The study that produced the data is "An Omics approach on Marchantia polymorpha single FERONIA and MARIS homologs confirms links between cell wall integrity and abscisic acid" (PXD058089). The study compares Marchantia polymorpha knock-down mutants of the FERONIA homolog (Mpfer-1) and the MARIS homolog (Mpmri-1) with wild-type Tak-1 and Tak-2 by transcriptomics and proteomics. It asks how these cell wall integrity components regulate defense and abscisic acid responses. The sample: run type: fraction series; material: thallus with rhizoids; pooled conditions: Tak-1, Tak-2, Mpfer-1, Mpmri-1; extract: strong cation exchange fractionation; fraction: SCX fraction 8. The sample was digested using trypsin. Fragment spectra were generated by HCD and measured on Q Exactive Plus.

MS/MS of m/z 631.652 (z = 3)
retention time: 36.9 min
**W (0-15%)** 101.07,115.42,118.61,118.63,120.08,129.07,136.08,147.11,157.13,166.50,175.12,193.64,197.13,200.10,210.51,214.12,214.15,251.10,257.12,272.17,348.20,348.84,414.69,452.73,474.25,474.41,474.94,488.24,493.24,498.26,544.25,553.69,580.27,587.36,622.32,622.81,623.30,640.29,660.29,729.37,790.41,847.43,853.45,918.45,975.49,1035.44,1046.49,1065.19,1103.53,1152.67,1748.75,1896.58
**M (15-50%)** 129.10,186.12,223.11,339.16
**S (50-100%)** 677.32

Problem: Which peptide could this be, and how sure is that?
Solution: SYGKPVSQGAQLPSSGSSR
ID confidence: near certain

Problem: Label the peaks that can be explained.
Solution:
677.32 → y7
339.16 → y7^2+
223.11 → a2
186.12 → internal GK
790.41 → y8
580.27 → y6
101.07 → Q immonium
1103.53 → b11
251.10 → b2
136.08 → Y immonium
175.12 → y1
918.45 → y9
257.12 → internal QGA
493.24 → y5
847.43 → b8
975.49 → b10
729.37 → y15^2+
660.29 → y7-17
129.07 → internal GA
197.13 → internal PV
200.10 → internal AQ
452.73 → b9^2+
488.24 → b10^2+

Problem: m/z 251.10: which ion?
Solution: m/z 251.10 corresponds to b2, i.e. the first 2 residues (SY), charge 1+.

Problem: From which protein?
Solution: BAT2 N-terminal domain-containing protein (AXG93_4291s1000, A0A176VQG3), residues 77 to 95 (not unique: other genes encoding it, 1).